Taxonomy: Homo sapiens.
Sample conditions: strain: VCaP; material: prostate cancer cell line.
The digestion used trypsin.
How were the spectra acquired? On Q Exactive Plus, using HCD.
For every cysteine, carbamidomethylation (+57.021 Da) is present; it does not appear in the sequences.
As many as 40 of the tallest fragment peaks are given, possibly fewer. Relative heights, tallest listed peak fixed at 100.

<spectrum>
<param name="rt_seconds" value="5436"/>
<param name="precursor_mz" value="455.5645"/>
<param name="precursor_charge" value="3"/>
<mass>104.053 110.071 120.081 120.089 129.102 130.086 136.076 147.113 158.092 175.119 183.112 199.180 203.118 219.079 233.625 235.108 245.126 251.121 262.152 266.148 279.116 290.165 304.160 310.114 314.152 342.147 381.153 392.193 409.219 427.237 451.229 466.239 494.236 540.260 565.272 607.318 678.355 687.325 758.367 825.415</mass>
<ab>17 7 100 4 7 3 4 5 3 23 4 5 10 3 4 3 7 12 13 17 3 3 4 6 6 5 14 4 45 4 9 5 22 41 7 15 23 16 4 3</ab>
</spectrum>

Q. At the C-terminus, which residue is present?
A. Residue: arginine (R).

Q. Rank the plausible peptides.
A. N(deam)GHALLAFMFSR
Confidence: 98%

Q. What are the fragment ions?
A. 104.053 = imm M; 110.071 = imm H; 120.081 = imm F; 158.092 = y1-NH3; 175.119 = y1; 235.108 = internal FS; 245.126 = y2-NH3; 251.121 = internal FM-CO; 262.152 = y2; 279.116 = internal FM; 304.160 = b6++; 310.114 = b3; 381.153 = b4; 392.193 = y3-NH3; 409.219 = y3; 466.239 = a5; 494.236 = b5; 540.260 = y4; 607.318 = b6; 678.355 = b7; 687.325 = y5; 758.367 = y6; 825.415 = b8

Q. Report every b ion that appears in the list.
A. b3, b4, b5, b6, b7 and b8.

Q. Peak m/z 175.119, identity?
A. Ion: y1. m/z: 175.119. Corresponds to the last residue (R), charge 1+.

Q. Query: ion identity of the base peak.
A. The ion at m/z 120.081 is imm F, corresponding to the immonium ion of phenylalanine.